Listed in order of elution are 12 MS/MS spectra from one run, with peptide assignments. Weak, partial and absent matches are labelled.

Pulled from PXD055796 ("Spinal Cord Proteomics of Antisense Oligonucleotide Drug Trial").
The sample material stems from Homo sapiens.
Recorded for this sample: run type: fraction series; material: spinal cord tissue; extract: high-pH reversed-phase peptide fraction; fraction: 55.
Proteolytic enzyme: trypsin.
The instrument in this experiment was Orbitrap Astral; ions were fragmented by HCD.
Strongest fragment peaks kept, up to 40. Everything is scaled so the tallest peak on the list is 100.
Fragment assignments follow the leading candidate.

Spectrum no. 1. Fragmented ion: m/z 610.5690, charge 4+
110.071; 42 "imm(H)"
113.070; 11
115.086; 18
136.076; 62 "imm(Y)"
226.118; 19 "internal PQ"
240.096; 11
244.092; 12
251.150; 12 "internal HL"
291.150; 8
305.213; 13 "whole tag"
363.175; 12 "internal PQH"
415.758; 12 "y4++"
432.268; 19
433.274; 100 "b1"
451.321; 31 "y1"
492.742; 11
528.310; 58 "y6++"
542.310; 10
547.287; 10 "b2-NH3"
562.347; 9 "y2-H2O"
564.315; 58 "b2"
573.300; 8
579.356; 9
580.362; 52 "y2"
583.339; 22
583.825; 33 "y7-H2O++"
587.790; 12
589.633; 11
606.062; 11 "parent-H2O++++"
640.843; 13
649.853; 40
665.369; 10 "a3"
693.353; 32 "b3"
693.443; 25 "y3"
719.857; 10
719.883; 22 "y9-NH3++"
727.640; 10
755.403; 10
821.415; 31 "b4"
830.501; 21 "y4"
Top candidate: (tmtpro)-QMEQYRDQ(deam)PQHLEK(tmtpro), 70%; else (tmtpro)-QMEQYRDQPQHLEK(tmtpro) at M+1, 10%; else (tmtpro)-QMEQYRDQPQ(deam)HLEK(tmtpro), 5%; else none of these, 15%

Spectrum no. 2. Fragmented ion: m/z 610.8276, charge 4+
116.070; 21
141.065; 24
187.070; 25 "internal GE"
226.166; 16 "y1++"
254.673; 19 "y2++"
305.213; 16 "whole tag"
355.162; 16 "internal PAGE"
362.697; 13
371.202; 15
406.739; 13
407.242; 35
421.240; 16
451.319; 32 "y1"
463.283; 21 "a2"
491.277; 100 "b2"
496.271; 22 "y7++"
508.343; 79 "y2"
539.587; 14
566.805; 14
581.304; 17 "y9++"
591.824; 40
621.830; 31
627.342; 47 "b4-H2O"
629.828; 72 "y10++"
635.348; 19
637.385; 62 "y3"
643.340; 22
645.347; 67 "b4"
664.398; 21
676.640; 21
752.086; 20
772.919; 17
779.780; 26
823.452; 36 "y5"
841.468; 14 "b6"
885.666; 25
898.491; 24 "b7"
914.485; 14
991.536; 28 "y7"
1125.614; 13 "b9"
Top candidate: (tmtpro)-GEPGPVGVQGPP(ox)GPAGEEGK(tmtpro), 70%; else none of these, 30%

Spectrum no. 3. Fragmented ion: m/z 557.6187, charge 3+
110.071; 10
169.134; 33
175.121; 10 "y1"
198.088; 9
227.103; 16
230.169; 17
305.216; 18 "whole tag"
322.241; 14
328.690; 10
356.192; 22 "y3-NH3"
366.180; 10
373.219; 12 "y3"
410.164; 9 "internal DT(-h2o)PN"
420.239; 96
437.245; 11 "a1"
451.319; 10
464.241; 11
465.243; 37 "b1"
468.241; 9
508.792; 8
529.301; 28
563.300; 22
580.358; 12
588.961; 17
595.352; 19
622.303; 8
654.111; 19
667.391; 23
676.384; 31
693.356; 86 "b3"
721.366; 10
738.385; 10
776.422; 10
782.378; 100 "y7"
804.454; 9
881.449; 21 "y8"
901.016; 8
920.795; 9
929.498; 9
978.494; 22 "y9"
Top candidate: (tmtpro)-C(cam)LDPVDT(-h2o)PNPTR, 55%; else (tmtpro)-C(cam)LDPVD(-h2o)TPNPTR, 35%

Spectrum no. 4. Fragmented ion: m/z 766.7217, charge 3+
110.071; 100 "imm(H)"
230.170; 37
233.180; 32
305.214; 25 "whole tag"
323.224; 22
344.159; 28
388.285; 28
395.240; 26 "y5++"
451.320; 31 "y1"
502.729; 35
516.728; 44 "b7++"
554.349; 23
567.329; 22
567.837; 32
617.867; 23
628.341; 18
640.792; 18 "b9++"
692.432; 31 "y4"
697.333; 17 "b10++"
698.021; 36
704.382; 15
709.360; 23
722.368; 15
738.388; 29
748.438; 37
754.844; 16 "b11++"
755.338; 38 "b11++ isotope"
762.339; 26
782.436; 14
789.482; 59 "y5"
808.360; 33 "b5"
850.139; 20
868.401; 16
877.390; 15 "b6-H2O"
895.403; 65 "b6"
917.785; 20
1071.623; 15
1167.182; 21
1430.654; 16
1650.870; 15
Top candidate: (tmtpro)-DEGSDSHFTLDPPGSK(tmtpro) at M+1, 99%

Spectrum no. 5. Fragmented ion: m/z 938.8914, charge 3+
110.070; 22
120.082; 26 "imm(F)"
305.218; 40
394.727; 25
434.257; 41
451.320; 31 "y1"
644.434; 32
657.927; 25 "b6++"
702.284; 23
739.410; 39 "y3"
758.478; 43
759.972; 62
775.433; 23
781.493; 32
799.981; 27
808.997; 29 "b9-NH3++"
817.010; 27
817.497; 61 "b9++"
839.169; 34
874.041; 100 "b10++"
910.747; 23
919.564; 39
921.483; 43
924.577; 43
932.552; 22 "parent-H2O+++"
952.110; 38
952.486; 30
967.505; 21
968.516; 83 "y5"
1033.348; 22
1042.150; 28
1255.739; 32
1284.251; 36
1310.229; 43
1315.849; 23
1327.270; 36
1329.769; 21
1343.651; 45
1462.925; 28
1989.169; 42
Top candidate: (tmtpro)-RPNK(tmtpro)PLFTALVTQC(cam)QK(tmtpro) at M+1, 90%

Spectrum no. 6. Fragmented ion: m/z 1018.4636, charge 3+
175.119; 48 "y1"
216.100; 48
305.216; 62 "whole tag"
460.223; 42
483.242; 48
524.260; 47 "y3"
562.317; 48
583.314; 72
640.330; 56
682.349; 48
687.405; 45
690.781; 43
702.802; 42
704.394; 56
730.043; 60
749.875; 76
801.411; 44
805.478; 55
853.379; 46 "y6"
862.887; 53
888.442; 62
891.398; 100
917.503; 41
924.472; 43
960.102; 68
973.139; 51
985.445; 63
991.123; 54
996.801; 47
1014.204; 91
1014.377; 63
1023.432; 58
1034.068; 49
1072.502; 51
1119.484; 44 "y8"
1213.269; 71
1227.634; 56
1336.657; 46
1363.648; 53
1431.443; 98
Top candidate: (tmtpro)-EIRTQYEAM(ox)ASSNMHEAEEWYR at M+2, 20%; else (tmtpro)-EIRTQ(deam)YEAMASSNM(ox)HEAEEWYR at M+1, 20%; else (tmtpro)-EIRTQYEAMASSNM(ox)HEAEEWYR at M+2, 10%; else (tmtpro)-EIRTQYEAMASSN(deam)M(ox)HEAEEWYR at M+1, 5%; else none of these, 45%

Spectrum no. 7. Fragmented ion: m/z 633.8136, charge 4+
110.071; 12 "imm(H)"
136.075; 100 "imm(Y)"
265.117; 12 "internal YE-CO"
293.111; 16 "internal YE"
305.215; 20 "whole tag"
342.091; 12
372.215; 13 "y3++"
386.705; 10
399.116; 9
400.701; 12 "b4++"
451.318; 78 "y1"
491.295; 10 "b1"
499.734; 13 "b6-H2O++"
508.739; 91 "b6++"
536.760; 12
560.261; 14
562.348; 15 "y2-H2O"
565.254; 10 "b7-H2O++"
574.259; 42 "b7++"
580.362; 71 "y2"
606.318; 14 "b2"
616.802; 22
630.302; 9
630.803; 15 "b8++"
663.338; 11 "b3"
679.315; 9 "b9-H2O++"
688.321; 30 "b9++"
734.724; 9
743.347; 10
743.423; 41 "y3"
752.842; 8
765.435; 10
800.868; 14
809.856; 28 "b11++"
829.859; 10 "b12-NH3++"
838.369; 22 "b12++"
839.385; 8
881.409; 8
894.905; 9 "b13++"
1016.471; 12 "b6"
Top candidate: (tmtpro)-WN(deam)GHTDMIDQDGLYEK(tmtpro) at M+1, 45%; else none of these, 55%

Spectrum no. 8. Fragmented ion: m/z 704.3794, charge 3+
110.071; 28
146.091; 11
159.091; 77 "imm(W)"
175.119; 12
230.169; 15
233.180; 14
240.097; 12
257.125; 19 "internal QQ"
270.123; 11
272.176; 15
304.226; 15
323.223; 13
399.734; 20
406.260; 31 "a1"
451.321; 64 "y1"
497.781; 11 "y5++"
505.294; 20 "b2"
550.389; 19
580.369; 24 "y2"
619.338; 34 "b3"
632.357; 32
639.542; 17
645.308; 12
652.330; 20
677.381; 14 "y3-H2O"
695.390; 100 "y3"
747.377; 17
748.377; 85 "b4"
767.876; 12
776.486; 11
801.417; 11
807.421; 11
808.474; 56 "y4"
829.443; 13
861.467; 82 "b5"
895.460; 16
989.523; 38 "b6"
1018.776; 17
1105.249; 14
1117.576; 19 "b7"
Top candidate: (tmtpro)-EANELQQWIN(deam)EK(tmtpro), 99%

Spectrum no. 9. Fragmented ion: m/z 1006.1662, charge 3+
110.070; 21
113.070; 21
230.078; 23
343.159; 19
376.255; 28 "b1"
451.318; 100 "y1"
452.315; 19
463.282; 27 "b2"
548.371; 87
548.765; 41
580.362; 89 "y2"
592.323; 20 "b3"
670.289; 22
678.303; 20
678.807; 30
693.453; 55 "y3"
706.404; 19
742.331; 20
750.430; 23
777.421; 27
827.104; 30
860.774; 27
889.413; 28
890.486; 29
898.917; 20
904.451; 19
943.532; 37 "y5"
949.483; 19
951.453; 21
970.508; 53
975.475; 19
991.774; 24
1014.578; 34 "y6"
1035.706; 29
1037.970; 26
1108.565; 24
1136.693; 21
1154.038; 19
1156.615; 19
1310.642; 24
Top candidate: (tmtpro)-ASERAEM(ox)MELN(deam)DRFASYIEK(tmtpro) at M+1, 40%; else (tmtpro)-ASERAEMM(ox)ELNDRFASYIEK(tmtpro) at M+2, 10%; else (tmtpro)-ASERAEM(ox)MELNDRFASYIEK(tmtpro) at M+2, 10%; else none of these, 40%

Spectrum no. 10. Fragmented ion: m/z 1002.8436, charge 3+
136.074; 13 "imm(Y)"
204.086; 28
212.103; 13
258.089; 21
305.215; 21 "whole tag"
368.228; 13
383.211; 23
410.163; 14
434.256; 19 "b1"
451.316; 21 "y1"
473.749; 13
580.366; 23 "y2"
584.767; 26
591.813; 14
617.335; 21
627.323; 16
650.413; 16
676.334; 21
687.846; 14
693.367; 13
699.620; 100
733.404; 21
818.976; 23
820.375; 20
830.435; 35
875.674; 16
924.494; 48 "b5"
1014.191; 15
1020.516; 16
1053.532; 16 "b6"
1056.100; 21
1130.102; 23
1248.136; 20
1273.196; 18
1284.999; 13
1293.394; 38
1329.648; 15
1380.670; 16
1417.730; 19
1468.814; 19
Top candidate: (tmtpro)-EVDYLETQNPALPC(cam)VEFDEK(tmtpro) at M+2, 60%; else none of these, 40%

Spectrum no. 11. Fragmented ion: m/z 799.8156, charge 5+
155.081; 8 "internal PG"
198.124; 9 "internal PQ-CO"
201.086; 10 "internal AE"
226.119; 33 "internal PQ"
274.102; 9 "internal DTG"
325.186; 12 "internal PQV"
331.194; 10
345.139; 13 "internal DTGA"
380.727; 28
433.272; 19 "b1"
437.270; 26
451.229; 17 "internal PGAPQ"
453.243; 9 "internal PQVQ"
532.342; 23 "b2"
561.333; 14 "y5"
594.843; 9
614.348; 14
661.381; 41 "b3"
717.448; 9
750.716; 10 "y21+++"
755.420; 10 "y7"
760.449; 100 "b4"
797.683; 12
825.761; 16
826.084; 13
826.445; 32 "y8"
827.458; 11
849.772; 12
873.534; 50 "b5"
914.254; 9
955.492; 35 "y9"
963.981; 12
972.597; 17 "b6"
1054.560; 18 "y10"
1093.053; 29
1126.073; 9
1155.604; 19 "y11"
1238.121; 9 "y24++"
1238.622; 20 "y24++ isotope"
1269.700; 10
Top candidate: (tmtpro)-QVEVIVDTGAMAPGAPQVQAEEAELTVEAGHTATLR at M+2, 90%

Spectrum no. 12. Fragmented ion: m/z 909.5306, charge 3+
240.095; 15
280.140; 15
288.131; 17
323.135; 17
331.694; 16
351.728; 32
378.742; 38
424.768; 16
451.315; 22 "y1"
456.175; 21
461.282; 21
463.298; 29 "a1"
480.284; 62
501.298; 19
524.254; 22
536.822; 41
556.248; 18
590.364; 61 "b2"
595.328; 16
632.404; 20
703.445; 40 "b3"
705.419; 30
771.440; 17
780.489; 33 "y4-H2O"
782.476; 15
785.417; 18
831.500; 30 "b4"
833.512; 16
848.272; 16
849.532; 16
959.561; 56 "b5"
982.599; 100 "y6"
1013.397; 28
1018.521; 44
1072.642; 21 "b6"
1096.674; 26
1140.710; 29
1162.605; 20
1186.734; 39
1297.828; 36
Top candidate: (tmtpro)-WVLQQLIQETSLPSFVTK(tmtpro) at M+1, 90%